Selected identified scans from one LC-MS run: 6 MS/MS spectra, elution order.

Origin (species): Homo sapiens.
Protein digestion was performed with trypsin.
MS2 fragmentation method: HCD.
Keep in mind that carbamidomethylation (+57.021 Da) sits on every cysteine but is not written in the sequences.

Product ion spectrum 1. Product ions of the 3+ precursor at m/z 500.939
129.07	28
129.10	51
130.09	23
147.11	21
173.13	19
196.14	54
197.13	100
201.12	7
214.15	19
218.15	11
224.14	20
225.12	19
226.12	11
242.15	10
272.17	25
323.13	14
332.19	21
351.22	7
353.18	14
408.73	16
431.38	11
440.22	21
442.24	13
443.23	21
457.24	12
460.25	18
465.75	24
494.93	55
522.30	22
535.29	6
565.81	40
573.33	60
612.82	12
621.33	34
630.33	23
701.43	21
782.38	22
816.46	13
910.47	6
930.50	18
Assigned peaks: y1-18 (129.10), y1-17 (130.09), y1 (147.11), y2-17 (201.12), a2 (214.15), y2 (218.15), b2-18 (224.14), b2-17 (225.12), b2 (242.15), y3 (332.19), y6(2+) (351.22), b3-18 (353.18), y7(2+) (408.73), b4-18 (440.22), y4-18 (442.24), y4-17 (443.23), y8-17(2+) (457.24), y4 (460.25), y8(2+) (465.75), prec-18(3+) (494.93), y9(2+) (522.30), y10(2+) (565.81), y5 (573.33), y11-18(2+) (621.33), y11(2+) (630.33), y6 (701.43), b7-18 (782.38), y7 (816.46), b8-18 (910.47), y8 (930.50)
Rank 1: QIESLNDKLQNAK
Assignment confidence: very high, 99%
From protein: Coiled-coil domain-containing protein 18 (CCDC18, Q5T9S5)
Taxon: Homo sapiens

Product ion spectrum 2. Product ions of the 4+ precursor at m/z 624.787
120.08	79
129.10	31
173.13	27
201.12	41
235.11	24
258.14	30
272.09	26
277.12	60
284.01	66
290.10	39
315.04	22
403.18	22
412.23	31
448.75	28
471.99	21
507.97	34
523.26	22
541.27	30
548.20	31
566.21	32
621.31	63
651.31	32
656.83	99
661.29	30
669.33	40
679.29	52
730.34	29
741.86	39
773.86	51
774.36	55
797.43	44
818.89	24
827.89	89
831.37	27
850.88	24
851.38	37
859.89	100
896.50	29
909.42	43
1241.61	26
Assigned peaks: Imm-F (120.08), y1-18 (129.10), a2 (173.13), b2 (201.12), y2-17 (258.14), internal SSD-18 (272.09), internal FE (277.12), internal SSD (290.10), b4 (403.18), y3 (412.23), y7(2+) (448.75), y4-18 (523.26), y4 (541.27), y10(2+) (621.31), y5-18 (651.31), y11(2+) (656.83), b6-18 (661.29), y5 (669.33), b6 (679.29), y12(2+) (730.34), y13-64(2+) (741.86), y13(2+) (773.86), y13(2+) isotope (774.36), y6 (797.43), y15-64(2+) (827.89), y14(2+) (831.37), y15-18(2+) (850.88), y15-17(2+) (851.38), y15(2+) (859.89), y7 (896.50), y16(2+) (909.42), y10 (1241.61)
Rank 1: ISSDFEVGDSM[Oxidation]ASEEVKQEHQK
Assignment confidence: very high, 99%
From protein: Conserved oligomeric Golgi complex subunit 4 (COG4, Q9H9E3)
Taxon: Homo sapiens

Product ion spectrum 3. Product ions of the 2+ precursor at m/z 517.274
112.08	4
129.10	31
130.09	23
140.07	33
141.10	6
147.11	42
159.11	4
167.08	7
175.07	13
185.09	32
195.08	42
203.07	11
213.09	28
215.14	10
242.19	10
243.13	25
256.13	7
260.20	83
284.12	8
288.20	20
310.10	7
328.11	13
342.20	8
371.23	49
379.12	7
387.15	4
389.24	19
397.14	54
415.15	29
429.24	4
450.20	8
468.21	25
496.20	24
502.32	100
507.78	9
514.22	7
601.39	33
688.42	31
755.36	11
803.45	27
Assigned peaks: y1-18 (129.10), y1-17 (130.09), y1 (147.11), internal DS-28 (175.07), internal DS (203.07), b2-18 (213.09), internal LE-28 (215.14), y2-18 (242.19), internal LE (243.13), y2 (260.20), b3-18 (328.11), internal VLE (342.20), y3-18 (371.23), y3 (389.24), b4-18 (415.15), internal SVLE (429.24), y4 (502.32), b5-18 (514.22), y5 (601.39), y6 (688.42), y7 (803.45)
Rank 1: Q[Deamidated]TDSVLELK
Assignment confidence: very high, 99%
From protein: Conserved oligomeric Golgi complex subunit 3 (COG3, Q96JB2)
Taxon: Homo sapiens

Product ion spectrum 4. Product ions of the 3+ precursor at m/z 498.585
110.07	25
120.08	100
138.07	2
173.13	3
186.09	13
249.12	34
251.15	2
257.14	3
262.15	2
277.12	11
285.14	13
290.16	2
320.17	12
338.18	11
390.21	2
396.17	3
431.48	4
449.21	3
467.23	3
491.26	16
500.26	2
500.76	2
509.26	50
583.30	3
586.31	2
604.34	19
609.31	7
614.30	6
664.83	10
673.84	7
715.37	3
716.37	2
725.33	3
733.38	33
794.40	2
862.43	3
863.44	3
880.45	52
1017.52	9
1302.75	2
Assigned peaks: Imm-H (110.07), Imm-F (120.08), a2 (249.12), internal IH (251.15), internal HF-28 (257.14), y2 (262.15), b2 (277.12), internal HF (285.14), internal SIH-18 (320.17), internal SIH (338.18), y3 (390.21), internal ESIH (467.23), y4 (491.26), y8-18(2+) (500.26), y8-18(2+) isotope (500.76), y8(2+) (509.26), y5 (604.34), y10(2+) (609.31), b5 (614.30), y11-18(2+) (664.83), y11(2+) (673.84), y6-18 (715.37), y6-17 (716.37), y6 (733.38), y7-18 (862.43), y7-17 (863.44), y7 (880.45), y8 (1017.52)
Rank 1: FESIHFELTQSR
Assignment confidence: very high, 99%
From protein: Coiled-coil domain-containing protein 18 (CCDC18, Q5T9S5)
Taxon: Homo sapiens

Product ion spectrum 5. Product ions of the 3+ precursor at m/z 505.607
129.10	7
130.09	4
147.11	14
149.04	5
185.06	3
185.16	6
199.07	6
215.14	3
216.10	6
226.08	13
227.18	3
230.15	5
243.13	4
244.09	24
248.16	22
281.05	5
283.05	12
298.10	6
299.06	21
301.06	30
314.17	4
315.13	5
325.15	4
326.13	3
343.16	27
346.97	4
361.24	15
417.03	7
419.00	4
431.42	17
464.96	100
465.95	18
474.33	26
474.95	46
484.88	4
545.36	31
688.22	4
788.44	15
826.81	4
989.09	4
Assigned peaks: y1-18 (129.10), y1-17 (130.09), y1 (147.11), a2 (216.10), b2-18 (226.08), y2-18 (230.15), b2 (244.09), y2 (248.16), internal ANE (315.13), b3-18 (325.15), b3-17 (326.13), b3 (343.16), y3 (361.24), y4 (474.33), y5 (545.36), y7 (788.44)
Rank 1: NEVIEAANEALLTK
Assignment confidence: very high, 99%
From protein: Coiled-coil domain-containing protein 18 (CCDC18, Q5T9S5)
Taxon: Homo sapiens

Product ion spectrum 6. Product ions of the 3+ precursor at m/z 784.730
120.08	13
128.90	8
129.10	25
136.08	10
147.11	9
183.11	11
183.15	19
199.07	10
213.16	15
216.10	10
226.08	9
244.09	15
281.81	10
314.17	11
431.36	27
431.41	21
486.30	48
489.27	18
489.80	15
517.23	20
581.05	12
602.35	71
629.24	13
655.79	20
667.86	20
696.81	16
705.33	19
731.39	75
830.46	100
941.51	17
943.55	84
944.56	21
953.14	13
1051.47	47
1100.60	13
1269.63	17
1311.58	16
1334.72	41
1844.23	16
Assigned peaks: Imm-F (120.08), y1-18 (129.10), y1 (147.11), internal VL (213.16), internal SQ (216.10), internal QD (244.09), y4 (489.27), b9-18(2+) (517.23), y5 (602.35), b11(2+) (655.79), b12-17(2+) (696.81), b12(2+) (705.33), y6 (731.39), y7 (830.46), y8 (943.55), b9 (1051.47)
Rank 1: KFEQDTSQSMQVLVEIDQVK
Assignment confidence: high, 90%
From protein: Conserved oligomeric Golgi complex subunit 7 (COG7, P83436)
Taxon: Homo sapiens